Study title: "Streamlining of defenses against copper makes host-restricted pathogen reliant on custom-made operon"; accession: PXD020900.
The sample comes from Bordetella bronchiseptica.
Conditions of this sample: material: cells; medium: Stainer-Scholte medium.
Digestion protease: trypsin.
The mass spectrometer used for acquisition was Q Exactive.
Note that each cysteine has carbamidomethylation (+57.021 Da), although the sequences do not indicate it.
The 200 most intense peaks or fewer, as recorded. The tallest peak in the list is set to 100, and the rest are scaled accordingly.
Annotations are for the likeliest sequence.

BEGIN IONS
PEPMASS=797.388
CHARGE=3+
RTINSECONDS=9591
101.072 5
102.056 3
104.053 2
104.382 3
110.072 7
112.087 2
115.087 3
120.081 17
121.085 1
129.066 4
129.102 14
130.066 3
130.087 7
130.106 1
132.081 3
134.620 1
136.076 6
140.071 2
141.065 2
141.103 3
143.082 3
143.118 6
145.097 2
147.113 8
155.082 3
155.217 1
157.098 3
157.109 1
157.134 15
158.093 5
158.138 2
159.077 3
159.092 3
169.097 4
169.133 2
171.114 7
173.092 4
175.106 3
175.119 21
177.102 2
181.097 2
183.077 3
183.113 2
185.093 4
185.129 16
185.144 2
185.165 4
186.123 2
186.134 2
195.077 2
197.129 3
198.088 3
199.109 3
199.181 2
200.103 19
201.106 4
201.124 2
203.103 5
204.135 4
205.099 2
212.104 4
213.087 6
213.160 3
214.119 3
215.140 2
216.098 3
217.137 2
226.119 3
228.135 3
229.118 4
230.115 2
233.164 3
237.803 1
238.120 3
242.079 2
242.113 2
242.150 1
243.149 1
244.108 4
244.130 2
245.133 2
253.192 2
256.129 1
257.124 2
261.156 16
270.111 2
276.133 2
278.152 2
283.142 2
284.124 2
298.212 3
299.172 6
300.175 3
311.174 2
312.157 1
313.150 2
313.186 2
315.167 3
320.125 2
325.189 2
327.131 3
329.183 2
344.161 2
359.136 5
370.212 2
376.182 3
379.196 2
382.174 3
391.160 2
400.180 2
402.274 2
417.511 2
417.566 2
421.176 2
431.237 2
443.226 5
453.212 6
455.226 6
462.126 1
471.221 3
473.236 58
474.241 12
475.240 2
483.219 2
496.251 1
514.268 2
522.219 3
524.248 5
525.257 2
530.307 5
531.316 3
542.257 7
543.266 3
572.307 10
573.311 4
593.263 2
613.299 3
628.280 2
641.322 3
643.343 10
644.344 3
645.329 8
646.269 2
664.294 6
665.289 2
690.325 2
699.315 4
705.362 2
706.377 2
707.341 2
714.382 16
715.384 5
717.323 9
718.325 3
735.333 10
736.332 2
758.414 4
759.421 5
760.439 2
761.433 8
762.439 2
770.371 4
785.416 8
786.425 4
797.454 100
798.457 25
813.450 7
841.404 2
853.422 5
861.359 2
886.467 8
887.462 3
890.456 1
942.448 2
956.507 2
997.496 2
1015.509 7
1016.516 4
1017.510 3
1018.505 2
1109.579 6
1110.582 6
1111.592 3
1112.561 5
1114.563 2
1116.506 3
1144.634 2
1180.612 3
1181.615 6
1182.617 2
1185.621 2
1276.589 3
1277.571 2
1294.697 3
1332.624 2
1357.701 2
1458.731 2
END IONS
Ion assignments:
ion	m/z
y1+ +K	147.113
y2+ +G	204.135
y3+ +G	261.156
y4+ +D	376.182
y5+ +P	473.236
y6+ +V	572.307
y7+ +A	643.343
y8+ +A	714.382
y9+ +A	785.416
y10+ +T	886.467
y11+ +E	1015.509
y13+ +AV	1185.621
b2+ +TT	203.103
b5+ +GFD	522.219
b6+ +A	593.263
b7+ +A	664.294
b8+ +A	735.333
b15+	1276.589
y1-H2O+	129.102
y1-NH3+	130.087
y2-H2O+	186.123
y3-NH3+	244.130
y5-H2O+	455.226
y11-H2O+	997.496
y21-H2O++	890.456
b2-H2O+	185.093
b3-H2O+	242.113
b8-H2O+	717.323
b13-H2O+	1116.506
a2+	175.106
a8+	707.341
internal TGG-H2O	198.088
internal SAA-H2O	212.104
internal AAA	214.119
internal TGG	216.098
internal SAA	230.115
internal PTG-H2O	238.120
internal AAV	242.150
internal PTG	256.129
internal PDG	270.111
internal AAAP	311.174
internal VPD	312.157
internal PTGG	313.150
internal AAAV	313.186
internal TAAA	315.167
internal GFD	320.125
internal PDGG	327.131
internal SAAV	329.183
internal GFDA	391.160
internal PTGGS	400.180
internal TGFD	421.176
internal PTGGSA	471.221
immonium E	102.056
immonium F	120.081
immonium F 13C	121.085
y1-H2O+ 13C	130.106
y5+ 13C	474.241
y5+ 13C2	475.240
y6+ 13C	573.311
y7+ 13C	644.344
y8+ 13C	715.384
b8-H2O+ 13C	718.325
b8+ 13C	736.332
y9+ 13C	786.425
y10+ 13C	887.462
y11+ 13C	1016.516
Call: TTGFDAAAPTGGSAAVETAAAVPDGGK
Chance of being right: 99%
Modifications: none
Theoretical neutral mass: 2389.1397 Da
Bonds covered: 18 of 26
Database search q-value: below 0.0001
Species: Bordetella bronchiseptica